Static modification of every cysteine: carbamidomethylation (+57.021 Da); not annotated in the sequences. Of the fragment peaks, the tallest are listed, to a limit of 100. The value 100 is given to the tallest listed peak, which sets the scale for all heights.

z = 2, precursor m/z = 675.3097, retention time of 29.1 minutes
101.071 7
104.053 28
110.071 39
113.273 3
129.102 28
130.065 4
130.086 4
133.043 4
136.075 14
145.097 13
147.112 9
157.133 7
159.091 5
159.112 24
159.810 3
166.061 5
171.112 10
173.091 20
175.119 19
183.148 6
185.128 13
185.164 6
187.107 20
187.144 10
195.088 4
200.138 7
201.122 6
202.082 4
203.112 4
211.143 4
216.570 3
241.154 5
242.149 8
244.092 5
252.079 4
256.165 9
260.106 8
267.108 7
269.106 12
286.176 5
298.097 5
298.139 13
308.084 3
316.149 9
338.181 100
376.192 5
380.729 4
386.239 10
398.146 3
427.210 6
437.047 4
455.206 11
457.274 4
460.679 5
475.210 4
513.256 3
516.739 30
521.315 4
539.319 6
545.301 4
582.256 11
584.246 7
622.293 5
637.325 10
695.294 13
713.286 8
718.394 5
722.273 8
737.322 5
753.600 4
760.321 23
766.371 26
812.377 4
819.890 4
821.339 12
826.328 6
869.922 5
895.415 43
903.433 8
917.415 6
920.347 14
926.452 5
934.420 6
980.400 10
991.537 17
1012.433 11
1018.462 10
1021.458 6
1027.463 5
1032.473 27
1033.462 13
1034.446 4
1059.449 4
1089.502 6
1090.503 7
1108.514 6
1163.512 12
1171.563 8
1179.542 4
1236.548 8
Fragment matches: 175.119 is y1 +R | 338.181 is y2 +Y | 637.325 is y5 +ALD | 766.371 is y6 +E | 895.415 is y7 +E | 1032.473 is y8 +H | 516.739 is y8²⁺ | 1163.512 is y9 +M | 582.256 is y9²⁺ | 187.107 is b2 +SV | 455.206 is b4 +MH | 584.246 is b5 +E | 713.286 is b6 +E | 1012.433 is b9 +ALD | 159.112 is a2 | 427.210 is a4 | 157.133 is int. AL-CO | 185.128 is int. AL | 267.108 is int. HE | 269.106 is int. MH | 398.146 is int. MHE | 104.053 is immonium M | 110.071 is immonium H | 136.075 is immonium Y
Leading candidate: SVMHEEALDYR (prob. 99%)
PTMs: none; Calculated mass: 1348.6082 Da; Error: -2.4 ppm; Intensity explained: 48%; Backbone bonds with an ion: 7 of 10; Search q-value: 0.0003; Protein match: Golgi apparatus protein 1-like isoform X1 (LOC116292546, A0A6P8HIS0); Measured neutral mass: 1348.605 Da

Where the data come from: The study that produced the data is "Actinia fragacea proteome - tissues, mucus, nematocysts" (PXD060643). organism=Actinia fragacea. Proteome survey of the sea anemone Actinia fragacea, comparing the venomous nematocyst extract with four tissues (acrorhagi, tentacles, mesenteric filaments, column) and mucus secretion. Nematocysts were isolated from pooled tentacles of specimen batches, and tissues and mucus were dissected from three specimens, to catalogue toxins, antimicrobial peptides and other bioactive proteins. Proteins were proteolysed with trypsin. Measured on Q Exactive HF.